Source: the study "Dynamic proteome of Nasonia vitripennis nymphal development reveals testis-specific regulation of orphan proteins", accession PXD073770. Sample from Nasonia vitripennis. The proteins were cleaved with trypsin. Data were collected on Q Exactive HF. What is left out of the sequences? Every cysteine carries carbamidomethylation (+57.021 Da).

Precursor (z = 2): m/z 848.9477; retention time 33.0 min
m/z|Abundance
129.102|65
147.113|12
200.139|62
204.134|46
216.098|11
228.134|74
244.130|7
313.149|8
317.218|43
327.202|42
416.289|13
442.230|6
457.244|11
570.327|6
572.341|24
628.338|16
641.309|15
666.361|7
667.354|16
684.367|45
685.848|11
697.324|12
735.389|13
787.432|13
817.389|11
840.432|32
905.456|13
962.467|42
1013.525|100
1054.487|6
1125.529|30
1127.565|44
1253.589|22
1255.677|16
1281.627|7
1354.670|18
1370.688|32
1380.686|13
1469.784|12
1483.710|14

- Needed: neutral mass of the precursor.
  First m/z − 1.00728, then × 2: 1695.881 Da.

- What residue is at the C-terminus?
  That is lysine (K).

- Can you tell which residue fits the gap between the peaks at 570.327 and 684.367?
  The separation is 114.040, consistent with asparagine (N) at residue mass 114.043.

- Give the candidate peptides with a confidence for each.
  NLVDKNPENQEVIGK [99%]

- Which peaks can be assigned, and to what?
  1013.525 y(9)
228.134 b(2)
129.102 y(1)-H2O
200.139 a(2)
204.134 y(2)
684.367 b(6)
1127.565 y(10)
317.218 y(3)
327.202 b(3)
840.432 precursor-NH3 2+
1370.688 y(12)
628.338 y(11) 2+
667.354 b(6)-NH3
1255.677 y(11)
641.309 b(11) 2+
416.289 y(4)
787.432 y(7)
735.389 y(13) 2+
1380.686 b(12)
147.113 y(1)
1469.784 y(13)
457.244 int VDKN
685.848 y(12) 2+
1281.627 b(11)
666.361 b(6)-H2O
244.130 int DK
442.230 b(4)
570.327 b(5)

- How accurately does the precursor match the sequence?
  Taking 848.9469 as the calculated m/z, the error equals +1.0 ppm.

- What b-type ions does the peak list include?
  b2, b3, b4, b5, b6, b11 and b12.

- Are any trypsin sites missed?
  1, on the C-terminal side of K5.

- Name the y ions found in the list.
  y1, y2, y3, y4, y7, y9, y10, y11, y12 and y13.